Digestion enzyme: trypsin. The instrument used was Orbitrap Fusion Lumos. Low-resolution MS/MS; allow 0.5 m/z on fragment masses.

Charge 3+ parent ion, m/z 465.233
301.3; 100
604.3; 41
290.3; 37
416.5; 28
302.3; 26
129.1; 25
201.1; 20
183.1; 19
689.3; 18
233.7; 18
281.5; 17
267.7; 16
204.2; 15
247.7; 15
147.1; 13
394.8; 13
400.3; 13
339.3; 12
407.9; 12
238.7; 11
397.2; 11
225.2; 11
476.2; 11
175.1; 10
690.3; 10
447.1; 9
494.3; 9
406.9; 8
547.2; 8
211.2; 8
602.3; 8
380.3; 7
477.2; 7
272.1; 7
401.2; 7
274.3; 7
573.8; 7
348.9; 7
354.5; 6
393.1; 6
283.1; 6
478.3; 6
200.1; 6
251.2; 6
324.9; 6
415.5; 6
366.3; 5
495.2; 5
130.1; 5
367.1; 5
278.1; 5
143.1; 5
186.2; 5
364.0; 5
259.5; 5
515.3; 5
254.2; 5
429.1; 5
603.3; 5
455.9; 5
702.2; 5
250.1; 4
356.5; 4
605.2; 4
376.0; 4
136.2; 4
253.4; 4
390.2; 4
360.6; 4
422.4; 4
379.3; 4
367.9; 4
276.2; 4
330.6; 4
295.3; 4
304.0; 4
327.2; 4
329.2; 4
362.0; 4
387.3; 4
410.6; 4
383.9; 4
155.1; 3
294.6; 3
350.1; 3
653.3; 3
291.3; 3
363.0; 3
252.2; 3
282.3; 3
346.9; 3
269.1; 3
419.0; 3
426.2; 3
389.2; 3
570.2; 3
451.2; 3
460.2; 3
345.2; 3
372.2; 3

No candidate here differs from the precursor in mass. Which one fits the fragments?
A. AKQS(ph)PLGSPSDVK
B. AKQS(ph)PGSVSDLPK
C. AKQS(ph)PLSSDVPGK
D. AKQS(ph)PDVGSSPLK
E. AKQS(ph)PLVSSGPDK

Pick C, AKQS(ph)PLSSDVPGK. Count of matched b and y ions: 6 for A, 5 for B, 14 for C, 8 for D and 9 for E.

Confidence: confident
Matched peaks:
147.1: y1
204.2: y2
301.3: y3
400.3: y4
515.3: y5
602.3: y6
689.3: y7
129.1: y1-18
183.1: b2-17
494.3: b5-98
247.7: b5-98^2
547.2: b10^2 or b11-98^2
690.3: y7 iso1